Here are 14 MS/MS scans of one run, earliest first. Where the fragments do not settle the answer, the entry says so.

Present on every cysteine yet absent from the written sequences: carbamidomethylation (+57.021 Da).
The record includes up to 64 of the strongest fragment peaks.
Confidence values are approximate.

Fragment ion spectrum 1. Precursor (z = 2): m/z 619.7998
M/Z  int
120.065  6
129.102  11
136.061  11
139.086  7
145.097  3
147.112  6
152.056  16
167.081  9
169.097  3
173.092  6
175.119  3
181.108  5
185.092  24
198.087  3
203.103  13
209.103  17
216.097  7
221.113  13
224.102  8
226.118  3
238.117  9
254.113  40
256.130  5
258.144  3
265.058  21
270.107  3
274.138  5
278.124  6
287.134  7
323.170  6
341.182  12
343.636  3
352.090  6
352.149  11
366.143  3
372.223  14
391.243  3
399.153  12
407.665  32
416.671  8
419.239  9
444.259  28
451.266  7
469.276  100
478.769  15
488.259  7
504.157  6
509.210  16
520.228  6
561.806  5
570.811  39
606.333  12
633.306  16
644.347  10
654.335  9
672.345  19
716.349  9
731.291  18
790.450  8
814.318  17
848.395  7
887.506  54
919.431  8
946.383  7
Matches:
1. SPS[Phospho]PALHPPQK, fairly confident, 95%
Elemental formula: C52H84N15O18P
Mass error: -0.5 ppm
Residues the ladder does not order: S1-P2, A5-L6, P9-Q10
Fragment annotation: 147.112 is y1, 372.223 is y3, 469.276 is y4, 606.333 is y5, 790.450 is y7, 887.506 is y8, 444.259 is y8++, 185.092 is b2, 352.090 is b3, 129.102 is y1-H2O, 258.144 is y2-NH3, 451.266 is y4-H2O, 478.769 is y9-H3PO4++, 167.081 is b2-H2O, 254.113 is b3-H3PO4, 672.345 is b7-H3PO4, 570.811 is precursor-H3PO4++, 169.097 is internal-PA, 226.118 is internal-PQ, 265.058 is internal-PS[Phospho], 323.170 is internal-PPQ, 419.239 is internal-PALH

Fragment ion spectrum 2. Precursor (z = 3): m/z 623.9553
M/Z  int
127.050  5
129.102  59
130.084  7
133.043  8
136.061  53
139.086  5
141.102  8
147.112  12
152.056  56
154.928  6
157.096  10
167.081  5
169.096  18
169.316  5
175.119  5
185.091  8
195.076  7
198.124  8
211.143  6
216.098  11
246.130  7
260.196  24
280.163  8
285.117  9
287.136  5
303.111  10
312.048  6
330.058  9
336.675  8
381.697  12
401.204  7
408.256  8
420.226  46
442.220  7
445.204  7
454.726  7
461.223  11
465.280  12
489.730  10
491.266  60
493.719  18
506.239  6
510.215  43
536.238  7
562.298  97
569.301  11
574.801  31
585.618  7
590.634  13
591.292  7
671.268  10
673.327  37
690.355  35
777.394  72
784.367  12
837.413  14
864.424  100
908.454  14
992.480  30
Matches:
1. KS[Phospho]PLGGGGGSGASSQAACLK, confident, 98%
Elemental formula: C72H125N24O30PS
Mass error: -0.6 ppm
Residues the ladder does not order: K1-L4, G5-S10, G11-A12
Fragment annotation: 147.112 is y1, 260.196 is y2, 420.226 is y3, 491.266 is y4, 562.298 is y5, 690.355 is y6, 777.394 is y7, 864.424 is y8, 992.480 is y10, 506.239 is b4, 129.102 is y1-H2O, 130.084 is y1-NH3, 673.327 is y6-NH3, 198.124 is b2-H3PO4, 408.256 is b4-H3PO4, 465.280 is b5-H3PO4, 837.413 is b11-H3PO4, 908.454 is b12-H3PO4, 454.726 is b12-H3PO4++, 591.292 is precursor-H3PO4+++, 211.143 is internal-PL, 216.098 is internal-SQ, 287.136 is internal-SQA, 303.111 is internal-AAC, 133.043 is immonium C(cam)

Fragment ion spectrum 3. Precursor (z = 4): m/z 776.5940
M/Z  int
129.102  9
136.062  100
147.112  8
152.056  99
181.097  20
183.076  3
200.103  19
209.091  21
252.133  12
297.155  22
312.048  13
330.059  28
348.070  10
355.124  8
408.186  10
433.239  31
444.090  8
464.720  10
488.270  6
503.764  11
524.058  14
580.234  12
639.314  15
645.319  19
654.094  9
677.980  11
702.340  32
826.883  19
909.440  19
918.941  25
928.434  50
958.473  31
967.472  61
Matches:
1. EPAQGDLGCGSPPHRPPAPSS[Phospho]PEGPDTGQK, tentative, 45%
2. EPAQGDLGCGSPPHRPPAPS[Phospho]SPEGPDTGQK, doubtful, 15%
Fragment annotation, taking the likeliest candidate: 147.112 is y1, 433.239 is y4, 645.319 is y6, 702.340 is y7, 928.434 is y9, 464.720 is y9++, 677.980 is y19+++, 129.102 is y1-H2O, 967.472 is y19-H3PO4++, 209.091 is b2-H2O, 408.186 is b4-H2O, 580.234 is b6-H2O, 297.155 is internal-PAQ, 488.270 is internal-PPHR

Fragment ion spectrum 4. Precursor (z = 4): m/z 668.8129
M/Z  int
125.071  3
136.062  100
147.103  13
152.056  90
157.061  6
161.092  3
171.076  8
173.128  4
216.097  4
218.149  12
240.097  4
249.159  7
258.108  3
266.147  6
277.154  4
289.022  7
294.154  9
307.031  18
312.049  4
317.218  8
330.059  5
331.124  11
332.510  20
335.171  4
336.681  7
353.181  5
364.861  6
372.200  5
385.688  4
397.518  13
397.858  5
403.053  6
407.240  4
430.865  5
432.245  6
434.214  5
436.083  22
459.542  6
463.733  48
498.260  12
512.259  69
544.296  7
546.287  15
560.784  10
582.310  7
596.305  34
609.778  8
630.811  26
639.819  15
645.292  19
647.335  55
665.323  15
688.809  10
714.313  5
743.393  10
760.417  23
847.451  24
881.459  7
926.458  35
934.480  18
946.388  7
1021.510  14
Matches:
1. GVHIHQAGGS[Phospho]PPASSTSSSSLTNDVAK, confident, 99%
Elemental formula: C107H175N34O44P
Mass error: -0.5 ppm
Residues the ladder does not order: G1-H3, G8-P12, S15-S17, A26-K27
Fragment annotation: 218.149 is y2, 317.218 is y3, 432.245 is y4, 546.287 is y5, 647.335 is y6, 760.417 is y7, 847.451 is y8, 934.480 is y9, 1021.510 is y10, 294.154 is b3, 407.240 is b4, 544.296 is b5, 336.681 is b6++, 743.393 is b7, 372.200 is b7++, 609.778 is b12++, 645.292 is b13++, 688.809 is b14++, 459.542 is b14+++, 926.458 is b10-H3PO4, 463.733 is b10-H3PO4++, 512.259 is b11-H3PO4++, 560.784 is b12-H3PO4++, 596.305 is b13-H3PO4++, 639.819 is b14-H3PO4++, 216.097 is internal-TN, 331.124 is internal-TND, 353.181 is internal-PPAS

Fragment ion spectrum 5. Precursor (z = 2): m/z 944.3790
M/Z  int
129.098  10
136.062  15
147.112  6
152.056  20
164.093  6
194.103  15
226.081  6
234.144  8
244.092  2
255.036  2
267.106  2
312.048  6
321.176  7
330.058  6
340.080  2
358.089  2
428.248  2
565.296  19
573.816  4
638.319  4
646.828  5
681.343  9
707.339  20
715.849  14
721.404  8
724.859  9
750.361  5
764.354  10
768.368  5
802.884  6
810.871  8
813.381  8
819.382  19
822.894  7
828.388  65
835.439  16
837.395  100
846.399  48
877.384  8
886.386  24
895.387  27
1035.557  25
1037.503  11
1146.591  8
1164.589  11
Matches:
1. SS[Phospho]SSS[Phospho]QESLNRPFSSK, leaning, 65%
2. S[Phospho]SSSS[Phospho]QESLNRPFSSK, doubtful, 25%
Fragment annotation, taking the likeliest candidate: 147.112 is y1, 234.144 is y2, 321.176 is y3, 565.296 is y5, 721.404 is y6, 835.439 is y7, 1035.557 is y9, 1164.589 is y10, 646.828 is y11++, 255.036 is b2, 1146.591 is y10-H2O, 638.319 is y11-NH3++, 681.343 is y12-H3PO4++, 724.859 is y13-H3PO4++, 768.368 is y14-H3PO4++, 244.092 is b3-H3PO4, 895.387 is precursor-H3PO4++

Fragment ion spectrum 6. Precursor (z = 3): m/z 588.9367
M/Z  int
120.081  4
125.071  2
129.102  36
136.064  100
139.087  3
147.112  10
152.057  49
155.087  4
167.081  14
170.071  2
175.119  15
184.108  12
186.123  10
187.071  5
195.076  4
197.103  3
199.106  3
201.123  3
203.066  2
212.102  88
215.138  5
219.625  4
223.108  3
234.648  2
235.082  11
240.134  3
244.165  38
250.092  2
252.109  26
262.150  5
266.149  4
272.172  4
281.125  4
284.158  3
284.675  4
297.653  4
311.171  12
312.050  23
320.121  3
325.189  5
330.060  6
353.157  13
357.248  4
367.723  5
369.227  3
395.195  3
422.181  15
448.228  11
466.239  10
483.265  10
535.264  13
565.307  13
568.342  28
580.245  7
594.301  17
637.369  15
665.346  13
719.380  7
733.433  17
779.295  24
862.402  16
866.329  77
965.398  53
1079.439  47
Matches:
1. NHTLQADSYS[Phospho]PNLPK, leaning, 75%
2. NHTLQADS[Phospho]YSPNLPK, doubtful, 20%
3. NHTLQADSY[Phospho]SPNLPK, doubtful, 5%
Fragment annotation, taking the likeliest candidate: 147.112 is y1, 244.165 is y2, 357.248 is y3, 568.342 is y5, 284.675 is y5++, 252.109 is b2, 353.157 is b3, 466.239 is b4, 594.301 is b5, 297.653 is b5++, 129.102 is y1-H2O, 637.369 is y6-H3PO4, 235.082 is b2-NH3, 448.228 is b4-H2O, 325.189 is internal-PNL

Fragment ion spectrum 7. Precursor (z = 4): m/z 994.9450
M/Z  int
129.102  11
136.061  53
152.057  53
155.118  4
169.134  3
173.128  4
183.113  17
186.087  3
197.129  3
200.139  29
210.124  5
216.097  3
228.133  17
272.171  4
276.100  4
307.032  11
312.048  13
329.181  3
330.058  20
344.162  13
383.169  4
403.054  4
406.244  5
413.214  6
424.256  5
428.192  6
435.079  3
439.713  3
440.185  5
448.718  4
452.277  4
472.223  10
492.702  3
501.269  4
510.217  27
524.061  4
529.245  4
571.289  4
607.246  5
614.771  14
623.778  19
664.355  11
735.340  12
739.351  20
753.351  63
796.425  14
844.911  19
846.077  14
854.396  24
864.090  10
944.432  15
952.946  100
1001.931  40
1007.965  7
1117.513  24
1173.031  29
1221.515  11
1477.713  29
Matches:
1. QVPVM[Oxidation]QGTGM[Oxidation]QGASIQGGSQPGGFS[Phospho]PGQNQVTPQDHEK, tentative, 60%
Fragment annotation: 413.214 is y3, 753.351 is y6, 854.396 is y7, 1477.713 is y13, 739.351 is y13++, 1001.931 is y18++, 228.133 is b2, 424.256 is b4, 571.289 is b5, 129.102 is y1-H2O, 735.340 is y6-H2O, 952.946 is y18-H3PO4++, 1117.513 is y22-H3PO4++, 1221.515 is y23-H2O++, 210.124 is b2-H2O, 406.244 is b4-H2O, 200.139 is a2, 169.134 is internal-VP-CO, 186.087 is internal-QG, 197.129 is internal-VP, 216.097 is internal-SQ, 276.100 is internal-M[Oxidation]Q, 329.181 is internal-SIQ, 344.162 is internal-PVM[Oxidation], 472.223 is internal-PVM[Oxidation]Q, 529.245 is internal-PVM[Oxidation]QG, 607.246 is internal-PQDHE

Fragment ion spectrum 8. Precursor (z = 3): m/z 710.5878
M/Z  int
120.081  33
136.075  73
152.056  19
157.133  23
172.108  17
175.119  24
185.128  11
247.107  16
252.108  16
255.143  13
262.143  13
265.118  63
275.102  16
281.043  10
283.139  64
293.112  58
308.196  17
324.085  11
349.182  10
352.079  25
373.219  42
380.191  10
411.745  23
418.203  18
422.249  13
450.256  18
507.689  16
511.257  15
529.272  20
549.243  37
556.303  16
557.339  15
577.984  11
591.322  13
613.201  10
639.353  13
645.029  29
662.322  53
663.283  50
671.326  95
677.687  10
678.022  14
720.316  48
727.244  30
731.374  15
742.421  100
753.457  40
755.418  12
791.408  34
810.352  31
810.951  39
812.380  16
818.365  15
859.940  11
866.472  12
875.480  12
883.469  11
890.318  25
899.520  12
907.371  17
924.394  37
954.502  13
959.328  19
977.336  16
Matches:
1. GGHMDDGGYSMNFNMS[Phospho]SSR, fairly confident, 90%
Elemental formula: C81H121N26O34PS3
Mass error: -1.1 ppm
Residues the ladder does not order: G1-H3, M4-D6, Y9-S10, M11-S16
Fragment annotation: 175.119 is y1, 349.182 is y3, 252.108 is b3, 613.201 is b6, 727.244 is b8, 977.336 is b10, 418.203 is y4-H3PO4, 549.243 is y5-H3PO4, 663.283 is y6-H3PO4, 810.352 is y7-H3PO4, 924.394 is y8-H3PO4, 959.328 is b10-H2O, 120.081 is immonium F, 136.075 is immonium Y

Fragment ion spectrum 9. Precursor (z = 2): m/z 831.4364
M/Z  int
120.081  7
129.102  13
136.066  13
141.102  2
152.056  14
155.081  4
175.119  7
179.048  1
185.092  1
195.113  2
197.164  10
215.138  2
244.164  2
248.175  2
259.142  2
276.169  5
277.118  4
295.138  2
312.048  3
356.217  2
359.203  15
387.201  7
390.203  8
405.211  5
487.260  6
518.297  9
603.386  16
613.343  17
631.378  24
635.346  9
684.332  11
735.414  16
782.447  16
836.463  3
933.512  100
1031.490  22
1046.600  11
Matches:
1. KFELLPTPPLS[Phospho]PSR, confident, 98%
Elemental formula: C74H121N18O23P
Mass error: -0.4 ppm
Residues the ladder does not order: K1-F2, P6-S11, P12-S13
Fragment annotation: 175.119 is y1, 359.203 is y3, 1031.490 is y9, 276.169 is b2, 405.211 is b3, 518.297 is b4, 631.378 is b5, 735.414 is y7-H3PO4, 836.463 is y8-H3PO4, 933.512 is y9-H3PO4, 1046.600 is y10-H3PO4, 259.142 is b2-NH3, 387.201 is b3-H2O, 248.175 is a2, 603.386 is a5, 782.447 is precursor-H3PO4++, 185.092 is internal-PS, 195.113 is internal-PP, 277.118 is internal-FE, 356.217 is internal-ELL, 390.203 is internal-FEL, 120.081 is immonium F

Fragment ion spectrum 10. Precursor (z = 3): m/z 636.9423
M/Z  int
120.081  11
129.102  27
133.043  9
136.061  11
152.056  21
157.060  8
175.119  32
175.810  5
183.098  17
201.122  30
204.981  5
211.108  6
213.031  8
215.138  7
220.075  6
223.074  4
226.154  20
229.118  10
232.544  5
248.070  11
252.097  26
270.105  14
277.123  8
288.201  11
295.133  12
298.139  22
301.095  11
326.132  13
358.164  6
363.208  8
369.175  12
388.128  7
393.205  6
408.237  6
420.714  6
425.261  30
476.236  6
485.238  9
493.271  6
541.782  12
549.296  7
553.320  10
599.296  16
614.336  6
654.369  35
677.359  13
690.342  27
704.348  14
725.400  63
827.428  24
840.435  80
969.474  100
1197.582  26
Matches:
1. [Acetyl]-ASCAS[Phospho]IDIEDATQHLR, fairly confident, 85%
2. [Acetyl]-AS[Phospho]CASIDIEDATQHLR, doubtful, 10%
Elemental formula: C74H122N23O32PS
Mass error: -1.8 ppm
Residues the ladder does not order: A1-I6
Fragment annotation, taking the likeliest candidate: 175.119 is y1, 288.201 is y2, 425.261 is y3, 553.320 is y4, 654.369 is y5, 725.400 is y6, 363.208 is y6++, 840.435 is y7, 420.714 is y7++, 969.474 is y8, 485.238 is y8++, 541.782 is y9++, 1197.582 is y10, 599.296 is y10++, 408.237 is y3-NH3, 476.236 is y8-H2O++, 690.342 is y12-H3PO4++, 201.122 is internal-ID-CO, 220.075 is internal-SC-CO, 229.118 is internal-ID, 248.070 is internal-SC, 133.043 is immonium C(cam)

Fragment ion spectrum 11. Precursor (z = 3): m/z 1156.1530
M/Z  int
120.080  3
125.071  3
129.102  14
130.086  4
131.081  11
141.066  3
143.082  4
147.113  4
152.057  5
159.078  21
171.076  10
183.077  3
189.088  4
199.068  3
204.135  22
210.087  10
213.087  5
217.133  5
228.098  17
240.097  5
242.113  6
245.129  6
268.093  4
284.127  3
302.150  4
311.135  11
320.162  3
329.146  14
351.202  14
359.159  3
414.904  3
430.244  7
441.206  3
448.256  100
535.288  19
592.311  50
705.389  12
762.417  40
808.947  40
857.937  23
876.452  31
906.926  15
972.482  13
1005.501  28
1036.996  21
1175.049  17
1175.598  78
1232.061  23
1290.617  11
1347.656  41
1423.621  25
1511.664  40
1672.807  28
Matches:
1. ASSTGTES[Phospho]SDDFEERDPDLGDGLENGLGSPFGK, tentative, 40%
2. ASSTGTESS[Phospho]DDFEERDPDLGDGLENGLGSPFGK, doubtful, 35%
3. ASSTGT[Phospho]ESSDDFEERDPDLGDGLENGLGSPFGK, doubtful, 15%
Fragment annotation, taking the likeliest candidate: 147.113 is y1, 204.135 is y2, 351.202 is y3, 448.256 is y4, 535.288 is y5, 592.311 is y6, 705.389 is y7, 762.417 is y8, 876.452 is y9, 1005.501 is y10, 1175.598 is y12, 1290.617 is y13, 1347.656 is y14, 1672.807 is y17, 972.482 is y19++, 1036.996 is y20++, 1175.049 is y22++, 159.078 is b2, 129.102 is y1-H2O, 130.086 is y1-NH3, 430.244 is y4-H2O, 1511.664 is y29-H3PO4++, 141.066 is b2-H2O, 228.098 is b3-H2O, 329.146 is b4-H2O, 131.081 is a2, 171.076 is internal-ST-H2O, 189.088 is internal-ST, 213.087 is internal-DP, 217.133 is internal-PF-CO, 242.113 is internal-GSP, 245.129 is internal-PF, 302.150 is internal-PFG, 120.080 is immonium F

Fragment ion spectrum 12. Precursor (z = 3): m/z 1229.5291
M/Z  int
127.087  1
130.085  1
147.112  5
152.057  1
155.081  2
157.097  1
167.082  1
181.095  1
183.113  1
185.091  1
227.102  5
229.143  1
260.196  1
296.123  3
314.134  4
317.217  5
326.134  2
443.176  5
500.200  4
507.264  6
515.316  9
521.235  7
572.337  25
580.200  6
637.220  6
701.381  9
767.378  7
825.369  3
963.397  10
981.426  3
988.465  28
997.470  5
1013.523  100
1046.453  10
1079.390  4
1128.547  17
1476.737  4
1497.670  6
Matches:
1. EVDPS[Phospho]TGELQSLQMPESEGPS[Phospho]SLDPSQEGPTGLK, doubtful, 20%
2. EVDPS[Phospho]TGELQSLQMPESEGPSS[Phospho]LDPSQEGPTGLK, doubtful, 20%
3. EVDPSTGELQS[Phospho]LQMPESEGPS[Phospho]SLDPSQEGPTGLK, doubtful, 10%
4. EVDPSTGELQS[Phospho]LQMPESEGPSS[Phospho]LDPSQEGPTGLK, doubtful, 10%
Fragment annotation, taking the likeliest candidate: 147.112 is y1, 260.196 is y2, 317.217 is y3, 515.316 is y5, 572.337 is y6, 701.381 is y7, 1013.523 is y10, 507.264 is y10++, 1128.547 is y11, 825.369 is y16++, 1046.453 is y20++, 130.085 is y1-NH3, 997.470 is y20-H3PO4++, 326.134 is b3-H2O, 1497.670 is b14-H3PO4, 127.087 is internal-GP-CO, 155.081 is internal-GP, 157.097 is internal-PS-CO, 167.082 is internal-PS-H2O, 185.091 is internal-PS, 227.102 is internal-PE, 296.123 is internal-PES-H2O, 314.134 is internal-PES, 443.176 is internal-PESE, 500.200 is internal-PESEG, 580.200 is internal-PS[Phospho]SLD

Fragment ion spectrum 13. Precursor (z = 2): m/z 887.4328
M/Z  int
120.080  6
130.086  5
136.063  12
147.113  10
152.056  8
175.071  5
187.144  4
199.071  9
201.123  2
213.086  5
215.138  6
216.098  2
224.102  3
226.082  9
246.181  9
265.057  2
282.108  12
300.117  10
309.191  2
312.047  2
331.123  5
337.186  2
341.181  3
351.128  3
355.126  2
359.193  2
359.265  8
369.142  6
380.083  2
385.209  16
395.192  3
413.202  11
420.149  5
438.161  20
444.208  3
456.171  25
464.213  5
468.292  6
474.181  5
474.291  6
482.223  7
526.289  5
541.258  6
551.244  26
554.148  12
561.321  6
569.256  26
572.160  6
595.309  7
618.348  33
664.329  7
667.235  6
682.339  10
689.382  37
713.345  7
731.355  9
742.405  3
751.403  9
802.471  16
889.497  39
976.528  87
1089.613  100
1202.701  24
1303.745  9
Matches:
1. SSS[Phospho]ETILSSLAGSDIVK, fairly confident, 95%
Elemental formula: C71H125N18O32P
Mass error: +3.7 ppm
Residues the ladder does not order: S3-E4
Fragment annotation: 147.113 is y1, 246.181 is y2, 359.265 is y3, 474.291 is y4, 561.321 is y5, 618.348 is y6, 689.382 is y7, 802.471 is y8, 889.497 is y9, 976.528 is y10, 1089.613 is y11, 1202.701 is y12, 1303.745 is y13, 175.071 is b2, 572.160 is b5, 130.086 is y1-NH3, 751.403 is y15-H3PO4++, 474.181 is b5-H3PO4, 554.148 is b5-H2O, 667.235 is b6-H2O, 187.144 is internal-TI-CO, 201.123 is internal-LS, 215.138 is internal-TI, 216.098 is internal-AGS, 331.123 is internal-AGSD, 359.193 is internal-SSLA

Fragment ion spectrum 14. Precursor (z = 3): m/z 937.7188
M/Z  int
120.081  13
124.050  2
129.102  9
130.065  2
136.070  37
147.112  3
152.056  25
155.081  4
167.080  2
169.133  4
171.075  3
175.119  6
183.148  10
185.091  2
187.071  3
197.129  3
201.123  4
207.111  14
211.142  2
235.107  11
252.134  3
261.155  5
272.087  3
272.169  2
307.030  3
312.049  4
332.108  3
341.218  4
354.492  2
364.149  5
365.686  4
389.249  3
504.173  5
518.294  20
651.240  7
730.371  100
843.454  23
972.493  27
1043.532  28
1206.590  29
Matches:
1. S[Phospho]HLSESCSIES[Phospho]DIYAEIPDETLR, doubtful, 30%
2. SHLS[Phospho]ESCSIES[Phospho]DIYAEIPDETLR, doubtful, 10%
3. S[Phospho]HLSESCS[Phospho]IESDIYAEIPDETLR, doubtful, 10%
4. SHLSES[Phospho]CSIES[Phospho]DIYAEIPDETLR, doubtful, 5%
Fragment annotation, taking the likeliest candidate: 175.119 is y1, 389.249 is y3, 518.294 is y4, 730.371 is y6, 365.686 is y6++, 843.454 is y7, 972.493 is y8, 1043.532 is y9, 1206.590 is y10, 183.148 is internal-IP-CO, 201.123 is internal-LS, 207.111 is internal-YA-CO, 211.142 is internal-IP, 235.107 is internal-YA, 364.149 is internal-YAE

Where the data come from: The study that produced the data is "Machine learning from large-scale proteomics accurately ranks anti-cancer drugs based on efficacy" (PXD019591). The sample analysed here came from Homo sapiens. Digestion of the proteins employed trypsin. What were the spectra measured on? Q Exactive Plus.